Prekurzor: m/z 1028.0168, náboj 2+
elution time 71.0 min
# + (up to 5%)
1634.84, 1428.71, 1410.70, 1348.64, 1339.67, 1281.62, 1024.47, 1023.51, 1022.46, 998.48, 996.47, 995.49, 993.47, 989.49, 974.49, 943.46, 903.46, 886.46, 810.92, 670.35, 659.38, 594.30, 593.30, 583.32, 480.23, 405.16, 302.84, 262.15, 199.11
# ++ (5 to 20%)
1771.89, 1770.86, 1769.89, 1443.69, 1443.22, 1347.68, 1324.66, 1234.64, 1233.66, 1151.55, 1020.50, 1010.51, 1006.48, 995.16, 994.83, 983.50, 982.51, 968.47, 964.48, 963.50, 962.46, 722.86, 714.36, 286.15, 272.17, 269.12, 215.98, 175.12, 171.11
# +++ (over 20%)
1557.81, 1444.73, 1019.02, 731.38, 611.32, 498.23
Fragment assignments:
- b4, 498.23
- precursor-H2O^2, 1019.02
- y13, 1557.81
- y12, 1444.73
- b5, 611.32
- y6, 731.38
- y16^2, 963.50
- b2, 286.15
- y12^2, 722.86
- b11, 1324.66
- b2-NH3, 269.12
- y15, 1769.89
- y1, 175.12
- y11, 1347.68
- y6-NH3, 714.36
- y9, 1151.55
- b5-H2O, 593.30
- y3-NH3, 405.16
- a5, 583.32
- y8, 1023.51
- b5-NH3, 594.30
- b4-H2O, 480.23
- y2, 262.15
Assignment: ERPDLPPVQYEPVLC(+57.02)SR, probability 0.99
Modifications: carbamidomethylation on C15
Calculated mass: 2054.0255 Da
Mass error: -3.1 ppm
Bonds covered: 10 of 16
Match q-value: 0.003
From protein: Protein transport protein Sec23B (Sec23b, Q9D662)
Position in protein: 47-63
Neutral mass: 2054.019 Da
Residues the ladder does not order: P3-D4, P7-V8, Y10-E11, P12-C15

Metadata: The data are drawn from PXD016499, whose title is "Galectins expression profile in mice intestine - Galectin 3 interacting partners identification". Derived from Mus musculus. The sample: strain: C57BL/6; material: jejunum enterocytes. Protease for the digest: trypsin. Fragmentation: HCD.